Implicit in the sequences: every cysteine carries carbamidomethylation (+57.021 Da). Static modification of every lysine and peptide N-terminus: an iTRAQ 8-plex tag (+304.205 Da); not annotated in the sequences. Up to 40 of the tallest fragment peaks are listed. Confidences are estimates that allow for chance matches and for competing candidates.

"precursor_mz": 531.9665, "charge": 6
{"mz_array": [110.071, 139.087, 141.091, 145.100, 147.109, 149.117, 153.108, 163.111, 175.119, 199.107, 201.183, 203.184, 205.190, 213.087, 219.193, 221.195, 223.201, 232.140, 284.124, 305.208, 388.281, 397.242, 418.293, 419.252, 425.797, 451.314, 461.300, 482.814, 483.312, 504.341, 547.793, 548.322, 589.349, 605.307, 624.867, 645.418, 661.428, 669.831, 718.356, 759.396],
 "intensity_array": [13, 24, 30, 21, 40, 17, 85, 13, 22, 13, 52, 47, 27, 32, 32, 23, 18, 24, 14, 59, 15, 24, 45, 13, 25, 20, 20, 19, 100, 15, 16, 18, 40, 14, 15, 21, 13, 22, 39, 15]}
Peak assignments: {"483.312": "b3²⁺", "305.208": "whole tag", "418.293": "b1", "589.349": "b5²⁺", "718.356": "y9²⁺", "425.797": "b2²⁺", "397.242": "y4²⁺", "669.831": "y8²⁺", "451.314": "y1", "547.793": "y6²⁺", "504.341": "y2-H2O", "624.867": "b6²⁺", "605.307": "y7²⁺", "284.124": "internal PDA", "661.428": "y3-NH3"}
Putative peptide: IKDPDAAKPEDWDDRAK
Posterior probability: 99%
PTMs: only the fixed ones; Precursor mass error: -6.3 ppm; Share of listed intensity explained: 41%; Cleavages seen: 11 of 16; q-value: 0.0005; Precursor neutral mass: 3185.755 Da

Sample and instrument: Species of origin: Capra hircus. Sample conditions: strain: Anhui white goat; material: ovary; itraq mix: prepubertal and pubertal ovaries. The protease used was trypsin. Instrument for these spectra: Q Exactive HF.